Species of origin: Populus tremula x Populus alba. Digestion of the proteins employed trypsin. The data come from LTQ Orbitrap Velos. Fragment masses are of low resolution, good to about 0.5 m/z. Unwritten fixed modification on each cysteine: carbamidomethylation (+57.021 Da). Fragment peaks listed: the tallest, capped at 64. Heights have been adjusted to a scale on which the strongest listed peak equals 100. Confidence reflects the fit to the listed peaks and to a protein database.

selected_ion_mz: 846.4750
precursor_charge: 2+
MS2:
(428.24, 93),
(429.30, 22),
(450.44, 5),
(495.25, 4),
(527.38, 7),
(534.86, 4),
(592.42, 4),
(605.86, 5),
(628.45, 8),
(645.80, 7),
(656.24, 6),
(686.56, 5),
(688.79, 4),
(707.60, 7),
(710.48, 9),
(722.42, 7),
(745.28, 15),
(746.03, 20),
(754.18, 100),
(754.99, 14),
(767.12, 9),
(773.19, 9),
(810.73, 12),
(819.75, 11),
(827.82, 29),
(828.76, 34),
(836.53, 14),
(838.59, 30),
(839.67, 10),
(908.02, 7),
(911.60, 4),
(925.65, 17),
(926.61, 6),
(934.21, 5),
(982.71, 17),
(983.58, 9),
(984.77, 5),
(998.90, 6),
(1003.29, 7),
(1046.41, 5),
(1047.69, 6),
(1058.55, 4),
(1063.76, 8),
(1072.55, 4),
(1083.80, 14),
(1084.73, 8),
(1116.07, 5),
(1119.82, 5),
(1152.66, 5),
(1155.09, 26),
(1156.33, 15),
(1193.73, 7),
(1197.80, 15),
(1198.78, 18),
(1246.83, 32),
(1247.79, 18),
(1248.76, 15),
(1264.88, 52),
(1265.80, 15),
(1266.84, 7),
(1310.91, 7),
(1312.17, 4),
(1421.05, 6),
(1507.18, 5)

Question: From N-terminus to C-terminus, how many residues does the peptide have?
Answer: 17 residues long.

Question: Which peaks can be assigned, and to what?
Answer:
  428.24 y4+
  527.38 y5+ +V
  628.45 y6+ +T
  838.59 y8+ +PI
  925.65 y9+ +S
  982.71 y10+ +G
  1083.80 y11+ +T
  1197.80 y12+ +N
  1310.91 y13+ +L
  656.24 y13++
  754.18 y15++ +PV
  710.48 b7+
  1264.88 b13+
  745.28 y15-H2O++
  592.42 b6-NH3+
  836.53 b9-H2O+
  1047.69 b11-NH3+
  1246.83 b13-H2O+
  429.30 y4+ isotope
  839.67 y8+ isotope
  926.61 y9+ isotope
  983.58 y10+ isotope
  1084.73 y11+ isotope
  1265.80 b13+ isotope

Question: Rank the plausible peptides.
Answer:
1. GQPVLNTGSPITVPVGR (prob. 0.99)

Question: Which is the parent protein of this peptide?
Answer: ATP synthase subunit beta (POPTR_008G126600, B9HJ80, Populus trichocarpa), residues 149 to 165 (shared; other genes: 5).

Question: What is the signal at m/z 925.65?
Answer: m/z 925.65 is y9+: the last 9 residues (SPITVPVGR), charge 1+.

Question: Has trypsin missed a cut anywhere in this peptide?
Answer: No site was missed.

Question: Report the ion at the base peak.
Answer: m/z 754.18 is assigned as y15++, that is, the last 15 residues (PVLNTGSPITVPVGR), charge 2+.